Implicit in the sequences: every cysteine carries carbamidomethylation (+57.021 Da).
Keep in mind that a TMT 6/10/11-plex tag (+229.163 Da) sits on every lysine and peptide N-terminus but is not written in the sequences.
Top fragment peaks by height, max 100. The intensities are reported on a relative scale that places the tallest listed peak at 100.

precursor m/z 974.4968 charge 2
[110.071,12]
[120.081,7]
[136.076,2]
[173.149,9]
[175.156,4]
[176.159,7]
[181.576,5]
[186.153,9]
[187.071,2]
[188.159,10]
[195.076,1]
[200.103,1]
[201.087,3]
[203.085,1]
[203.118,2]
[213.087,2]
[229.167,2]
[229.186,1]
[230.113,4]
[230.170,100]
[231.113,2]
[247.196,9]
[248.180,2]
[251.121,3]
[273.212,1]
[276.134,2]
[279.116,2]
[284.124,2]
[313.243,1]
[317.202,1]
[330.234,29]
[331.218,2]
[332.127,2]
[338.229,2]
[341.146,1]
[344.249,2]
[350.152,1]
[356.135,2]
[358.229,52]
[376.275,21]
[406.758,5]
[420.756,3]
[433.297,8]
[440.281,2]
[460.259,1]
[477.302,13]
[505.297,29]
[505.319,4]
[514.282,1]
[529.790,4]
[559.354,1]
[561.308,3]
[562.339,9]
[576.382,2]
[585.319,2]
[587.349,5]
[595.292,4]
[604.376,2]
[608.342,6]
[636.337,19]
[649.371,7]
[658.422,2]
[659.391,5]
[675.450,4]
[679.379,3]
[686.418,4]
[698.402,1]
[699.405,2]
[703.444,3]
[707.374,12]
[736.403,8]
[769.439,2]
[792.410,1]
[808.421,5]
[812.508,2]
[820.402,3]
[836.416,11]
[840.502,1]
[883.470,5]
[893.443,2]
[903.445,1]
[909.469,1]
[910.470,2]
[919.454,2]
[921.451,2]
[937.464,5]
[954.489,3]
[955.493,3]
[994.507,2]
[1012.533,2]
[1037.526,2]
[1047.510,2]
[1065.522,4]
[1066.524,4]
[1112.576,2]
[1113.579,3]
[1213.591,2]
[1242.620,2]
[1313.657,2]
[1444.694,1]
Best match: QFMAETQFSSGEK
Estimated probability: 99%
PTMs: only the fixed ones
Explained intensity: 67%
Bond coverage: 12 of 12
Source protein: Caprin-1 (Caprin1, Q60865)
Residues: 296-308
Measured neutral mass: 1946.979 Da
Order taken from the database: none
Peaks accounted for: 120.08 = Imm-F; 187.07 = GE internal; 201.09 = AE internal; 203.09 = MA internal; 230.11 = TQ internal; 230.17 = intact tag; 251.12 = FM-CO internal; 276.13 = QF internal; 279.12 = FM internal; 330.23 = a_1; 332.13 = MAE internal; 350.15 = FMA internal; 358.23 = b_1; 376.28 = y_1; 477.30 = a_2; 505.30 = b_2; 505.32 = y_2; 562.34 = y_3; 608.34 = a_3; 636.34 = b_3; 649.37 = y_4; 679.38 = a_4; 707.37 = b_4; 736.40 = y_5; 808.42 = a_5; 836.42 = b_5; 883.47 = y_6; 909.47 = a_6; 919.45 = b_6-H2O; 937.46 = b_6; 994.51 = y_7-NH3; 1037.53 = a_7; 1047.51 = b_7-H2O; 1065.52 = b_7; 1066.52 = b_7 isotope; 1112.58 = y_8; 1113.58 = y_8 isotope

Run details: In terms of species, the sample is from Mus musculus. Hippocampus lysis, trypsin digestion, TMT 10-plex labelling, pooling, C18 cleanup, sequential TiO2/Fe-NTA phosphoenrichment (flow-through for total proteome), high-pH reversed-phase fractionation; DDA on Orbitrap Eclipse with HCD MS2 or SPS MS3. Sample conditions: strain: C57BL/6J background; material: hippocampus; time: postnatal day 20; extract: total proteome (phospho-enrichment flow-through), high-pH reversed-phase fraction; tmt mix: 5 control and 5 Ndr1/2 double knockout hippocampi; fraction: high-pH fraction 4. Proteins were proteolysed with trypsin. The instrument in this experiment was Orbitrap Eclipse; ions were fragmented by HCD.